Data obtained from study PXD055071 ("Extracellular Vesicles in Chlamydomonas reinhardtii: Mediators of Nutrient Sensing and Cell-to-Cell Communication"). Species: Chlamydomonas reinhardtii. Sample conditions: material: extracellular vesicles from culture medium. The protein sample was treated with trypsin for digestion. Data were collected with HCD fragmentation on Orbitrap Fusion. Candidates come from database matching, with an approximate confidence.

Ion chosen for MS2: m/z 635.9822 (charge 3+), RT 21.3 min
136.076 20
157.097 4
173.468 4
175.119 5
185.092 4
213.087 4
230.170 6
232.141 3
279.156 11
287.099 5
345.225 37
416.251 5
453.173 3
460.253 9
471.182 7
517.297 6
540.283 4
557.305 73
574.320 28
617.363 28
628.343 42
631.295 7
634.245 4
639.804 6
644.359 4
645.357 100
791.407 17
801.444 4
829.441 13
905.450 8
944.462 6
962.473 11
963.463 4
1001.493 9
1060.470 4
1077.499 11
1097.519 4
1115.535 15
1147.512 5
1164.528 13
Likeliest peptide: [TMT6plex]-WTGAPSN[Deamidated]GNYAPDLGR
ID confidence: 0.98
Next best: n/a
Mods: a TMT 6/10/11-plex tag on the N-terminus and deamidation on N7
Error: +1.5 ppm
Matched intensity: 96%
Cleavages seen: 15 of 15
From protein: Flagellar associated protein (CHLRE_02g077750v5, A0A2K3E094)
Peak annotations:
136.076 20 imm Y
157.097 4 internal PS-CO
173.468 4 none
175.119 5 y1
185.092 4 internal PS
213.087 4 internal PD
230.170 6 cleaved tag
232.141 3 y2
279.156 11 y5²⁺
287.099 5 internal N[Deamidated]GN
345.225 37 y3
416.251 5 b1
453.173 3 none
460.253 9 y4
471.182 7 internal PSN[Deamidated]GN
517.297 6 b2
540.283 4 y5-NH3
557.305 73 y5
574.320 28 b3
617.363 28 a4
628.343 42 y6
631.295 7 y12²⁺
634.245 4 internal PSN[Deamidated]GNY
639.804 6 none
644.359 4 none
645.357 100 b4
791.407 17 y7
801.444 4 a6
829.441 13 b6
905.450 8 y8
944.462 6 b7
962.473 11 y9
963.463 4 none
1001.493 9 b8
1060.470 4 y10-NH3
1077.499 11 y10
1097.519 4 b9-H2O
1115.535 15 b9
1147.512 5 y11-NH3
1164.528 13 y11